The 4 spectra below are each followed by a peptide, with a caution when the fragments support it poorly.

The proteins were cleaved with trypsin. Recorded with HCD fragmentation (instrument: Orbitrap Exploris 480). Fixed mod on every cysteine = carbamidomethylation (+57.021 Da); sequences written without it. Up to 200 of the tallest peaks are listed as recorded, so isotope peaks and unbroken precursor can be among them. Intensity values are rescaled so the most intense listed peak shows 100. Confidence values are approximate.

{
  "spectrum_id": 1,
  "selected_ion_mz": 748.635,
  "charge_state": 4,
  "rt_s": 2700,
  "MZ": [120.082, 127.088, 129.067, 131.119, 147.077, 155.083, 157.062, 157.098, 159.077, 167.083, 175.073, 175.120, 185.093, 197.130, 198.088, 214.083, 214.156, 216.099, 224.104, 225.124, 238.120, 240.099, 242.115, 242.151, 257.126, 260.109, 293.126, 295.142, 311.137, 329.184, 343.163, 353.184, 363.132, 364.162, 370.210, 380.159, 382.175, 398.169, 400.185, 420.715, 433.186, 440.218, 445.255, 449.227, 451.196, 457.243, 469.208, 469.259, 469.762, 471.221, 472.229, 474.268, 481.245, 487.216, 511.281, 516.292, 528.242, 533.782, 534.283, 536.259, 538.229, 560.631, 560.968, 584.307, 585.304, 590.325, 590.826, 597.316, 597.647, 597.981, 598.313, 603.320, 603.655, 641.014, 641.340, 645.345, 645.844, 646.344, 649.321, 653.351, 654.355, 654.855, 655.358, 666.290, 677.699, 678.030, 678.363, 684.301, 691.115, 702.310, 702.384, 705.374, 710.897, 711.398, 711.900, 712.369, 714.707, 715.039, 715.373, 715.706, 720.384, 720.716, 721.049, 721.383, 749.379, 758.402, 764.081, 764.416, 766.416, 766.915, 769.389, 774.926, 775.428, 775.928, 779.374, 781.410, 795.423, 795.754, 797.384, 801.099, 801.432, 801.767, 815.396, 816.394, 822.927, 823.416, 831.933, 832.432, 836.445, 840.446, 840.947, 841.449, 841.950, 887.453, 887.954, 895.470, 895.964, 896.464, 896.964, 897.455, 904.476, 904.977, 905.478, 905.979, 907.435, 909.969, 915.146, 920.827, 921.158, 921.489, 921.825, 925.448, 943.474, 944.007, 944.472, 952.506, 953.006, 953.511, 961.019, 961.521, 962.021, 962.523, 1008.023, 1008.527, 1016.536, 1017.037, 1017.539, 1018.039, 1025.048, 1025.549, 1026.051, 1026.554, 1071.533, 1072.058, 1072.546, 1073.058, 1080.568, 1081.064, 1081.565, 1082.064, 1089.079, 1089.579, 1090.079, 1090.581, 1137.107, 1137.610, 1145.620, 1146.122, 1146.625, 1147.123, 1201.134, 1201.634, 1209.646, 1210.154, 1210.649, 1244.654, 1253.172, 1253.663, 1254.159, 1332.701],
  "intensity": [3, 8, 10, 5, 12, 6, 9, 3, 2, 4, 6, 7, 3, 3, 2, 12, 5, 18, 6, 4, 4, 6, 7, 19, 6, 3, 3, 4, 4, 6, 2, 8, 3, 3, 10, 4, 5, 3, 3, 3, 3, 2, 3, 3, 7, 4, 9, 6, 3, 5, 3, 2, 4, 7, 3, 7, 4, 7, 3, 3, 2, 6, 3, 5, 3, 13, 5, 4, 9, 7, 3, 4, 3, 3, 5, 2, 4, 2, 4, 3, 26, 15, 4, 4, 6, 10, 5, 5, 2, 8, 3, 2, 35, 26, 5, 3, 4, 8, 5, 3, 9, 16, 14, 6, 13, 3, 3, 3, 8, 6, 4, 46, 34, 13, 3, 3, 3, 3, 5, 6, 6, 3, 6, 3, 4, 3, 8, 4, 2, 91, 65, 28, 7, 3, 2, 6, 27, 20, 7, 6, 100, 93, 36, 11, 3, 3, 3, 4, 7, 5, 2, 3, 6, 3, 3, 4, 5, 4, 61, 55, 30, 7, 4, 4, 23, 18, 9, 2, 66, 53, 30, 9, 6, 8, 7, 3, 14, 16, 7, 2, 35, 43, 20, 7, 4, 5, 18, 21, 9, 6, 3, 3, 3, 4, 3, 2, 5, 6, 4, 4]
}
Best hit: SSGPSASQLQQLQMQLQLERQHAQAAR 99%
Explained intensity: 82%
Backbone bonds with an ion: 21 of 26
Residues whose order the peaks leave open: P4-A6, Q24-A26
Peak annotations: 175.120 [y1], 445.255 [y4], 516.292 [y5], 653.351 [y6], 781.410 [y7], 469.259 [y8++], 533.782 [y9++], 590.325 [y10++], 654.355 [y11++], 710.897 [y12++], 474.268 [y12+++], 774.926 [y13++], 840.446 [y14++], 560.631 [y14+++], 904.476 [y15++], 603.320 [y15+++], 961.019 [y16++], 641.014 [y16+++], 1025.048 [y17++], 1089.079 [y18++], 1145.620 [y19++], 764.081 [y19+++], 1209.646 [y20++], 1253.172 [y21++], 920.827 [y24+++], 175.073 [b2], 487.216 [b6], 702.310 [b8], 815.396 [b9], 645.345 [y11-H2O++], 645.844 [y11-NH3++], 702.384 [y12-NH3++], 766.416 [y13-NH3++], 831.933 [y14-NH3++], 895.470 [y15-H2O++], 895.964 [y15-NH3++], 952.506 [y16-NH3++], 1016.536 [y17-NH3++], 1080.568 [y18-NH3++], 1137.107 [y19-NH3++], 1201.134 [y20-NH3++], 1244.654 [y21-NH3++], 157.062 [b2-H2O], 214.083 [b3-H2O], 311.137 [b4-H2O], 398.169 [b5-H2O], 469.208 [b6-H2O], 684.301 [b8-H2O], 797.384 [b9-H2O], 925.448 [b10-H2O], 147.077 [a2], 127.088 [internal-GP-CO], 155.083 [internal-GP], 157.098 [internal-PS-CO], 159.077 [internal-SA], 167.083 [internal-PS-H2O], 185.093 [internal-PS], 198.088 [internal-SQ-H2O], 214.156 [internal-QL-CO], 216.099 [internal-SQ], 224.104 [internal-SGP-H2O], 242.115 [internal-SGP], 242.151 [internal-QL], 257.126 [internal-QQ], 260.109 [internal-QM], 329.184 [internal-SQL], 343.163 [internal-PSAS], 370.210 [internal-QLQ], 457.243 [internal-SQLQ], 471.221 [internal-PSASQ], 584.307 [internal-PSASQL], 469.762 [y8++ 13C], 472.229 [internal-PSASQ 13C], 534.283 [y9++ 13C], 560.968 [y14+++ 13C], 590.826 [y10++ 13C], 603.655 [y15+++ 13C], 646.344 [y11-NH3++ 13C], 654.855 [y11++ 13C], 655.358 [y11++ 13C2], 711.398 [y12++ 13C], 711.900 [y12++ 13C2], 764.416 [y19+++ 13C], 766.915 [y13-NH3++ 13C], 775.428 [y13++ 13C], 775.928 [y13++ 13C2], 816.394 [b9 13C], 832.432 [y14-NH3++ 13C], 840.947 [y14++ 13C], 841.449 [y14++ 13C2], 841.950 [y14++ 13C3], 896.464 [y15-NH3++ 13C], 896.964 [y15-NH3++ 13C2], 904.977 [y15++ 13C], 905.478 [y15++ 13C2], 905.979 [y15++ 13C3], 921.158 [y24+++ 13C], 921.489 [y24+++ 13C2], 921.825 [y24+++ 13C3], 953.006 [y16-NH3++ 13C], 953.511 [y16-NH3++ 13C2], 961.521 [y16++ 13C], 962.021 [y16++ 13C2], 962.523 [y16++ 13C3], 1017.037 [y17-NH3++ 13C], 1017.539 [y17-NH3++ 13C2], 1018.039 [y17-NH3++ 13C3], 1025.549 [y17++ 13C], 1026.051 [y17++ 13C2], 1026.554 [y17++ 13C3], 1081.064 [y18-NH3++ 13C], 1081.565 [y18-NH3++ 13C2], 1082.064 [y18-NH3++ 13C3], 1089.579 [y18++ 13C], 1090.079 [y18++ 13C2], 1090.581 [y18++ 13C3], 1137.610 [y19-NH3++ 13C], 1146.122 [y19++ 13C], 1146.625 [y19++ 13C2], 1147.123 [y19++ 13C3], 1201.634 [y20-NH3++ 13C], 1210.154 [y20++ 13C], 1210.649 [y20++ 13C2], 1253.663 [y21++ 13C], 1254.159 [y21++ 13C2]

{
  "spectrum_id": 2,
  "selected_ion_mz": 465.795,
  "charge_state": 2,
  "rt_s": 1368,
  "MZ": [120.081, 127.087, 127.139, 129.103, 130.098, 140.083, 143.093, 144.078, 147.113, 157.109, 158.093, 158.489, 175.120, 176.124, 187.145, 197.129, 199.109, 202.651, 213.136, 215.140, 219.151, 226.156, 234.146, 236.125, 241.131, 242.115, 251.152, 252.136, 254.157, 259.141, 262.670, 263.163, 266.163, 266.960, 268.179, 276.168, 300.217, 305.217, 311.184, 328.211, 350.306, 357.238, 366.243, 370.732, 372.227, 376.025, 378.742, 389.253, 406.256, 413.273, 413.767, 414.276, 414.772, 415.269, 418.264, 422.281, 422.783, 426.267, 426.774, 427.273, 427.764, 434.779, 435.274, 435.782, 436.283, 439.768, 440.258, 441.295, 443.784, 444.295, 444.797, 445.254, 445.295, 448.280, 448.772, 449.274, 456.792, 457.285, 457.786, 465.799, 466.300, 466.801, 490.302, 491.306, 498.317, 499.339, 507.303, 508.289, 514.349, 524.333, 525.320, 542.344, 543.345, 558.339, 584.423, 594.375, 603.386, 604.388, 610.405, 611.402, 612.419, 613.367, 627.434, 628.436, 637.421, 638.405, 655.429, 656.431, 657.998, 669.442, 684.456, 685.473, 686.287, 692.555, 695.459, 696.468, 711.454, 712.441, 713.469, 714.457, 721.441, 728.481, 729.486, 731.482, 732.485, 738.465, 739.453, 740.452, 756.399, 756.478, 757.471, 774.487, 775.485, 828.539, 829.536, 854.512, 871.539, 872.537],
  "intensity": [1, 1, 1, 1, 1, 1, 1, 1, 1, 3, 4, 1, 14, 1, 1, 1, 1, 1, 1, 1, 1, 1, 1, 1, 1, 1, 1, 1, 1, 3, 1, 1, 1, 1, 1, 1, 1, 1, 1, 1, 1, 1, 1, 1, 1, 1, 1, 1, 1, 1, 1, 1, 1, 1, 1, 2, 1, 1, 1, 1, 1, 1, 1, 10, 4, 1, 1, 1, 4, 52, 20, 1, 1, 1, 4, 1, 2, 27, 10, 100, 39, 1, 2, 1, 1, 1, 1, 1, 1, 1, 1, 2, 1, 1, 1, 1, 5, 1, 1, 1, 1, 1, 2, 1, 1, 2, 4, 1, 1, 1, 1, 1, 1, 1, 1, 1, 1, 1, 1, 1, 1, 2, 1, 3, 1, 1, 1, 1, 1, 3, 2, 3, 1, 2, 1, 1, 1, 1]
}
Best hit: RK(+43.01)LTLTR 60%; alternatively (+43.01)-RKLTLTR 25%
Too few site-determining ions to place the modification firmly.
Peak annotations (top candidate): 175.120 [y1], 276.168 [y2], 389.253 [y3], 490.302 [y4], 603.386 [y5], 774.487 [y6], 328.211 [b2], 441.295 [b3], 542.344 [b4], 655.429 [b5], 756.478 [b6], 378.742 [b6++], 157.109 [y1-H2O], 158.093 [y1-NH3], 259.141 [y2-NH3], 372.227 [y3-NH3], 311.184 [b2-NH3], 524.333 [b4-H2O], 525.320 [b4-NH3], 262.670 [b4-H2O++], 263.163 [b4-NH3++], 637.421 [b5-H2O], 638.405 [b5-NH3], 738.465 [b6-H2O], 739.453 [b6-NH3], 300.217 [a2], 514.349 [a4], 627.434 [a5], 728.481 [a6], 456.792 [precursor-H2O++], 457.285 [precursor-NH3++], 465.799 [precursor++], 187.145 [internal-LT-CO], 197.129 [internal-LT-H2O], 215.140 [internal-LT], 176.124 [y1 13C], 457.786 [precursor-NH3++ 13C], 466.300 [precursor++ 13C], 466.801 [precursor++ 13C2], 491.306 [y4 13C], 543.345 [b4 13C], 604.388 [y5 13C], 628.436 [a5 13C], 656.431 [b5 13C], 729.486 [a6 13C], 740.452 [b6-NH3 13C], 775.485 [y6 13C]

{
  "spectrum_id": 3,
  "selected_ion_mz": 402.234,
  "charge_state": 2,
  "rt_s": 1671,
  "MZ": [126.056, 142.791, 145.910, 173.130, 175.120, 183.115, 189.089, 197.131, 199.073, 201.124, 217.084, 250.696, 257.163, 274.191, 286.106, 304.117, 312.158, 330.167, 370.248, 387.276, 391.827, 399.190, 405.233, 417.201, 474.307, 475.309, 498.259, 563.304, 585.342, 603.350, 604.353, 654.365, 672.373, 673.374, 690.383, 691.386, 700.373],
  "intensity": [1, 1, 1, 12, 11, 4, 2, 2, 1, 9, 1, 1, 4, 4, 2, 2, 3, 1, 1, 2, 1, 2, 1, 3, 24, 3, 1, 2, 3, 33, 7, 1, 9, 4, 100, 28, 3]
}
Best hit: ISESLVR 99%
Explained intensity: 94%
Backbone bonds with an ion: 6 of 6
Residues whose order the peaks leave open: none
Peak annotations: 175.120 [y1], 274.191 [y2], 387.276 [y3], 474.307 [y4], 603.350 [y5], 690.383 [y6], 201.124 [b2], 330.167 [b3], 417.201 [b4], 257.163 [y2-NH3], 370.248 [y3-NH3], 585.342 [y5-H2O], 672.373 [y6-H2O], 183.115 [b2-H2O], 312.158 [b3-H2O], 399.190 [b4-H2O], 173.130 [a2], 189.089 [internal-SE-CO], 199.073 [internal-SE-H2O], 217.084 [internal-SE], 286.106 [internal-SES-H2O], 304.117 [internal-SES], 475.309 [y4 13C], 604.353 [y5 13C], 673.374 [y6-H2O 13C], 691.386 [y6 13C]

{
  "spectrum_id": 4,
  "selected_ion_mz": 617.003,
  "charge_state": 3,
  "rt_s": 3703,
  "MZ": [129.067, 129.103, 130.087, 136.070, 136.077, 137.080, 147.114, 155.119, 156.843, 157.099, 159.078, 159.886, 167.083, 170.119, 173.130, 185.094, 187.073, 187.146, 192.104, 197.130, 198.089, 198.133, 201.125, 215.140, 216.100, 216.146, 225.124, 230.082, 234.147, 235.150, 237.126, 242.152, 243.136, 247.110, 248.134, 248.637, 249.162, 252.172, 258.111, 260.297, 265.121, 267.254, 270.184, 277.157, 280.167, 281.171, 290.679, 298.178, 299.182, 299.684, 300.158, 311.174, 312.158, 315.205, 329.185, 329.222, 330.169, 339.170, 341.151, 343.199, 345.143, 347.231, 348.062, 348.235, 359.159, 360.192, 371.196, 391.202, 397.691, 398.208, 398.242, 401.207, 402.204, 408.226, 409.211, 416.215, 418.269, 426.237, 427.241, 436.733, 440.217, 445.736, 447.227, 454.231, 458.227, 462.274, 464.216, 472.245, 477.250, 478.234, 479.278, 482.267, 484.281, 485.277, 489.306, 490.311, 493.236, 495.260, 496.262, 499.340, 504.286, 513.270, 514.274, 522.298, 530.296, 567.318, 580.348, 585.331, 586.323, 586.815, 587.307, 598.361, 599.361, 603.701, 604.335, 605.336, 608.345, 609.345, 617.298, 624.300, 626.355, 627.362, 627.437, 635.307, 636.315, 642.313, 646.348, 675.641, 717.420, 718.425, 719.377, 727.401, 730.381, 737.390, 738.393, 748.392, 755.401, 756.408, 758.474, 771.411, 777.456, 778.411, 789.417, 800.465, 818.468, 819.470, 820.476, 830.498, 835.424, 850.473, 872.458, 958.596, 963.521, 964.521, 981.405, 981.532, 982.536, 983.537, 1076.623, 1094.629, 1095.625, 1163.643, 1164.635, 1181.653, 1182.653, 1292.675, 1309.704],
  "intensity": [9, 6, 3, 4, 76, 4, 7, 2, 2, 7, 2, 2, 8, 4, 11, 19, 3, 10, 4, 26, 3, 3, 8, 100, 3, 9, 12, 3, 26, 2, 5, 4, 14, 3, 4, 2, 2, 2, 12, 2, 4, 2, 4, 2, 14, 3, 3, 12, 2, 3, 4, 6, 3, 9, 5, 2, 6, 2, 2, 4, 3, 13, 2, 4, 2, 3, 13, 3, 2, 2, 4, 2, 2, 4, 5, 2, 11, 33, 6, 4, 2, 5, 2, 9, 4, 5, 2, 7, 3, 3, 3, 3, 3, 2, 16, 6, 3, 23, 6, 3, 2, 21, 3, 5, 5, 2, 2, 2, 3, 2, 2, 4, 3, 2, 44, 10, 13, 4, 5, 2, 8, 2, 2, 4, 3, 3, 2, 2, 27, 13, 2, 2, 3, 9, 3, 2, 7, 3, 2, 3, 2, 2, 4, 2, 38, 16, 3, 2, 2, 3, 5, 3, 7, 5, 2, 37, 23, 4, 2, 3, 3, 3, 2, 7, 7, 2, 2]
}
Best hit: EIPSLQSIYTLDAAISK 98%
Explained intensity: 72%
Backbone bonds with an ion: 13 of 16
Residues whose order the peaks leave open: E1-I2, P3-L5
Peak annotations: 147.114 [y1], 234.147 [y2], 347.231 [y3], 418.269 [y4], 489.306 [y5], 604.335 [y6], 717.420 [y7], 818.468 [y8], 981.532 [y9], 1181.653 [y11], 1309.704 [y12], 243.136 [b2], 755.401 [b7], 129.103 [y1-H2O], 130.087 [y1-NH3], 329.222 [y3-H2O], 201.125 [y4-NH3++], 586.323 [y6-H2O], 587.307 [y6-NH3], 800.465 [y8-H2O], 963.521 [y9-H2O], 482.267 [y9-H2O++], 1163.643 [y11-H2O], 1292.675 [y12-NH3], 646.348 [y12-H2O++], 225.124 [b2-H2O], 409.211 [b4-H2O], 522.298 [b5-H2O], 737.390 [b7-H2O], 850.473 [b8-H2O], 215.140 [a2], 727.401 [a7], 157.099 [internal-PS-CO], 159.078 [internal-DA-CO], 167.083 [internal-PS-H2O], 185.094 [internal-PS], 187.073 [internal-DA], 198.089 [internal-QS-H2O], 216.100 [internal-QS], 237.126 [internal-YT-CO], 242.152 [internal-LQ], 247.110 [internal-YT-H2O], 249.162 [internal-IY-CO], 258.111 [internal-DAA], 265.121 [internal-YT], 277.157 [internal-IY], 280.167 [internal-IPS-H2O], 298.178 [internal-IPS], 300.158 [internal-LDA], 311.174 [internal-SLQ-H2O], 312.158 [internal-TLD-H2O], 329.185 [internal-SLQ], 330.169 [internal-TLD], 343.199 [internal-AAIS], 371.196 [internal-LDAA], 401.207 [internal-TLDA], 416.215 [internal-SLQS], 426.237 [internal-PSLQ], 493.236 [internal-YTLD], 513.270 [internal-PSLQS], 626.355 [internal-PSLQSI], 136.077 [imm Y], 137.080 [imm Y 13C], 216.146 [a2 13C], 235.150 [y2 13C], 281.171 [internal-IPS-H2O 13C], 299.182 [internal-IPS 13C], 348.235 [y3 13C], 427.241 [internal-PSLQ 13C], 490.311 [y5 13C], 514.274 [internal-PSLQS 13C], 605.336 [y6 13C], 627.362 [internal-PSLQSI 13C], 718.425 [y7 13C], 738.393 [b7-H2O 13C], 756.408 [b7 13C], 819.470 [y8 13C], 820.476 [y8 13C2], 964.521 [y9-H2O 13C], 982.536 [y9 13C], 983.537 [y9 13C2], 1182.653 [y11 13C]